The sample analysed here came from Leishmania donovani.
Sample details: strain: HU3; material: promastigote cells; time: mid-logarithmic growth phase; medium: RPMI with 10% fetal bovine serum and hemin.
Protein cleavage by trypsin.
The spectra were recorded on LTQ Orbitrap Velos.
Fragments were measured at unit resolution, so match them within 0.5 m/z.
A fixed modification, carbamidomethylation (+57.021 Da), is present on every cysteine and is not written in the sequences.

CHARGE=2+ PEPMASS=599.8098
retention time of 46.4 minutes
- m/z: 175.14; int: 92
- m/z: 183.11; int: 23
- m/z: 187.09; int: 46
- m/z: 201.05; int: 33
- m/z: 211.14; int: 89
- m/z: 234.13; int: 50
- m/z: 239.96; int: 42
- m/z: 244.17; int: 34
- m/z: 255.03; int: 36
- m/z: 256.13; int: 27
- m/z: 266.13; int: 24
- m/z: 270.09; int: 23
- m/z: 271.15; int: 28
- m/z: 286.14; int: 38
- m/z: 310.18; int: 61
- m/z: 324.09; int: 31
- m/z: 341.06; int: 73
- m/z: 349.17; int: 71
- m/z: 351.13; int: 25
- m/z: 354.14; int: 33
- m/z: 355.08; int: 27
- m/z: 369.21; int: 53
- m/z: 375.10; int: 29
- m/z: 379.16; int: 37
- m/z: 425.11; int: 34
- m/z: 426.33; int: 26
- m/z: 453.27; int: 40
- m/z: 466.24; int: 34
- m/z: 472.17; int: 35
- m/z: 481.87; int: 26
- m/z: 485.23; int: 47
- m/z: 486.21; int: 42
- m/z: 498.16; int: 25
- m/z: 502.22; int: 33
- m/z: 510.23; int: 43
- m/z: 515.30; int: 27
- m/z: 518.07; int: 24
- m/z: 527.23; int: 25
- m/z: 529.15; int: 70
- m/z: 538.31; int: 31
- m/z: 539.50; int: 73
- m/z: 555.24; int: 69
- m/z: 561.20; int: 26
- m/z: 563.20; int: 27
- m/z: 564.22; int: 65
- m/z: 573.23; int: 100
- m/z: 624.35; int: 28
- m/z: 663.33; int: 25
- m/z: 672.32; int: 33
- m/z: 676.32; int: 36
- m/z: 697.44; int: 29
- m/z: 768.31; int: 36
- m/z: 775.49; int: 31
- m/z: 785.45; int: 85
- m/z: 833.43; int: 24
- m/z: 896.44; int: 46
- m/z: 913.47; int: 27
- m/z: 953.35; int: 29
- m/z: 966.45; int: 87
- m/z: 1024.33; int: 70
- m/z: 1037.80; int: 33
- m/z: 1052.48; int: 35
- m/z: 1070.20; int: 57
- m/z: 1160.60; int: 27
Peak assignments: 234.13 (y2 +SK), 349.17 (y3 +D), 573.23 (y5 +SH), 672.32 (y6 +V), 785.45 (y7 +L), 913.47 (y8 +Q), 187.09 (b2 +DA), 286.14 (b3 +V), 527.23 (b5 +QL), 1052.48 (b10), 833.43 (b8-NH3)
Suggested sequence: DAVQLVSHDSK
Estimated probability: 0.99
Close rivals: none close
PTMs: none; Elemental formula: C50H83N15O19; Calculated mass: 1197.5990 Da; Bond coverage: 8 of 10; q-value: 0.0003; Measured neutral mass: 1197.605 Da